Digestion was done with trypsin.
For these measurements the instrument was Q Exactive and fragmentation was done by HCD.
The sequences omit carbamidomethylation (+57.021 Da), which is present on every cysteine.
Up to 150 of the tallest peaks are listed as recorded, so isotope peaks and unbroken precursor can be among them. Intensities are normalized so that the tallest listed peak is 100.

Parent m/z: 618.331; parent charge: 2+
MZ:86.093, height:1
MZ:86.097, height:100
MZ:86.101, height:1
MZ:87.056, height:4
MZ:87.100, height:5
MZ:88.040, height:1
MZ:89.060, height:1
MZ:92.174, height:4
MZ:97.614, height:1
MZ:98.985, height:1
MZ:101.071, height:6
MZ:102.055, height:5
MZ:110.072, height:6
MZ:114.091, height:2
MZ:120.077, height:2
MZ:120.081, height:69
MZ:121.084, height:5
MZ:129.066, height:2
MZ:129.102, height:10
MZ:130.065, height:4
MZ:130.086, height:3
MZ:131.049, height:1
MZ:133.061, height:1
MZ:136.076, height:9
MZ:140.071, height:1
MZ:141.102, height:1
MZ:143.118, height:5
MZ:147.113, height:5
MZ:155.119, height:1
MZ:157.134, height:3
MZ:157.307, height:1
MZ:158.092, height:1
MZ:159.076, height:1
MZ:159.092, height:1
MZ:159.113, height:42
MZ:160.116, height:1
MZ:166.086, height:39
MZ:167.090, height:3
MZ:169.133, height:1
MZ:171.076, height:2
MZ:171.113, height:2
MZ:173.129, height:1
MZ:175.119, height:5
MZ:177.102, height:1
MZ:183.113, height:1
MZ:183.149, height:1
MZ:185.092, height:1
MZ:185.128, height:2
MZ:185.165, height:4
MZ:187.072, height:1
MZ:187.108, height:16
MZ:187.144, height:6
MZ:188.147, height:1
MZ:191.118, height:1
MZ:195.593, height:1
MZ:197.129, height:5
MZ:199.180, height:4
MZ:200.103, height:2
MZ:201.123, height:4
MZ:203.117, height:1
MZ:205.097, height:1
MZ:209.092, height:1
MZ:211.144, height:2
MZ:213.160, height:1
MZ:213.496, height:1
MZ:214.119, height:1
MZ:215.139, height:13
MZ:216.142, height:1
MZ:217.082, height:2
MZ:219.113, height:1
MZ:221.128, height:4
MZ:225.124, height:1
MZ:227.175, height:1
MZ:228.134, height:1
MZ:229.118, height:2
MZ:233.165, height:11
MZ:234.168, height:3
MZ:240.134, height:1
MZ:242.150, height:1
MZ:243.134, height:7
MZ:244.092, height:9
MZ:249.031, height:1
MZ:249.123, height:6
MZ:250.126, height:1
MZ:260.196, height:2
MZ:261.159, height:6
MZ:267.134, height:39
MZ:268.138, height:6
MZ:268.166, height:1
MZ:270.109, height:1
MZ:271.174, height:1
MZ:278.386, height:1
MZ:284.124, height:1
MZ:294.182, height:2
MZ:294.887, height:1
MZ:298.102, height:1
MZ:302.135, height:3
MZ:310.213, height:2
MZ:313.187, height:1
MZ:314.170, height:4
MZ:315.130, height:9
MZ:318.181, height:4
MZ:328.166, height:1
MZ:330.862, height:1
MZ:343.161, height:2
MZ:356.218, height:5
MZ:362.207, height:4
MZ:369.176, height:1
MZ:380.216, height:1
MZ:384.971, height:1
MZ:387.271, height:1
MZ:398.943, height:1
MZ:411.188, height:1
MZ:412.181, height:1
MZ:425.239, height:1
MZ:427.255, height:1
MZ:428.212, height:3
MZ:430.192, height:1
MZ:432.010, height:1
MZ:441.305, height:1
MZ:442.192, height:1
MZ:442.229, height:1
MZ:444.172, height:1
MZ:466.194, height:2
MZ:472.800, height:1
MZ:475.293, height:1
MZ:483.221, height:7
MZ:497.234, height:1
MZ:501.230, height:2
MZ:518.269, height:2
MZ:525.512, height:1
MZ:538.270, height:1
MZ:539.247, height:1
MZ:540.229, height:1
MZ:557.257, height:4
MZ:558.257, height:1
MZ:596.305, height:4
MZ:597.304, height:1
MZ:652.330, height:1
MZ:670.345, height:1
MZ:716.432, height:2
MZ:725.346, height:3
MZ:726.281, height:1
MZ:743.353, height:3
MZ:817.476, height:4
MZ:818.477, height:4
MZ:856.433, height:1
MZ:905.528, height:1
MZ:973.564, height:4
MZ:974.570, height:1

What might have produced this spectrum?
SVDQALEILTF
Reliability: very high
Competing matches: none in contention

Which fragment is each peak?
86.10 = imm(L/I); 87.10 = imm(L/I) isotope; 88.04 = imm(D); 101.07 = imm(Q); 102.06 = imm(E); 120.08 = imm(F); 121.08 = imm(F) isotope; 157.13 = int AL-CO; 159.11 = a2+; 160.12 = a2+ isotope; 166.09 = y1+; 167.09 = y1+ isotope; 185.13 = int AL; 187.11 = b2+; 187.14 = int LT-CO; 188.15 = int LT-CO isotope; 197.13 = int LT-H2O; 199.18 = int IL-CO; 200.10 = int QA; 215.14 = int LT; 216.14 = int LT isotope; 225.12 = int LE-H2O; 227.18 = int IL; 243.13 = int LE; 244.09 = int DQ; 249.12 = y2-H2O+; 250.13 = y2-H2O+ isotope; 267.13 = y2+; 268.14 = y2+ isotope; 284.12 = b3-H2O+; 302.14 = b3+; 313.19 = int QAL; 314.17 = int ALE; 315.13 = int DQA; 343.16 = int VDQ; 356.22 = int LEI; 362.21 = y3-H2O+; 380.22 = y3+; 412.18 = b4-H2O+; 427.26 = int ALEI; 428.21 = int DQAL; 430.19 = b4+; 442.23 = int QALE; 475.29 = y4-H2O+; 483.22 = b5-H2O+; 501.23 = b5+; 596.31 = b6-H2O+; 597.30 = b6-H2O+ isotope; 725.35 = b7-H2O+; 743.35 = b7+; 856.43 = b8+